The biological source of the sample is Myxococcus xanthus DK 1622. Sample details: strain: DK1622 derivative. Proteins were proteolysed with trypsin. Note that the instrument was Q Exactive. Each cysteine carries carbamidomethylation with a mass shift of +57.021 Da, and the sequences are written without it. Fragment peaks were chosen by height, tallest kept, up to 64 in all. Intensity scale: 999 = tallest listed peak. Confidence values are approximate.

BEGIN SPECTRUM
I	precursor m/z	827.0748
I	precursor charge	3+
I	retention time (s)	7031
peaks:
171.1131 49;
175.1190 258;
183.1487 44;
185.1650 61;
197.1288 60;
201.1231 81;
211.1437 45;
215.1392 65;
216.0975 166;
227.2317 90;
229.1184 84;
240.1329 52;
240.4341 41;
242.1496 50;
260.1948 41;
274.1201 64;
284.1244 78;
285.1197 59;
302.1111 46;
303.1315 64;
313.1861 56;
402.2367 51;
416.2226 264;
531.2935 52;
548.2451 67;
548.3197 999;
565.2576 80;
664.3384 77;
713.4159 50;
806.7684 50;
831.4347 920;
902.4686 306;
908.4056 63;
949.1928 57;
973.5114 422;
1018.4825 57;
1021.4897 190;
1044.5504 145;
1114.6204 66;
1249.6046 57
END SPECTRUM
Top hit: TNSYVVDELIDWAAAPADPIYR
Reliability: near certain
Close rivals: -
Calculated mass: 2478.2067 Da
Mass error: -1.7 ppm
Backbone bonds with an ion: 13 of 21
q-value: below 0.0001
Protein: Radical SAM core domain-containing protein (MXAN_6263, Q1CYY1)
Species: Myxococcus xanthus
Stretches of unproven order: T1-N2, Y4-V5, D7-E8, I10-D11, P16-D18, P19-Y21
Peaks accounted for: 175.1190 y1; 183.1487 internal-PI-CO; 201.1231 internal-ID-CO; 211.1437 internal-PI; 216.0975 b2; 229.1184 internal-ID; 240.1329 internal-AAP; 284.1244 internal-PAD; 285.1197 b3-H2O; 303.1315 b3; 416.2226 y7++; 531.2935 y4-NH3; 548.2451 b5-NH3; 548.3197 y4; 565.2576 b5; 664.3384 b6; 831.4347 y7; 902.4686 y8; 908.4056 b8; 973.5114 y9; 1021.4897 b9; 1044.5504 y10; 1249.6046 b11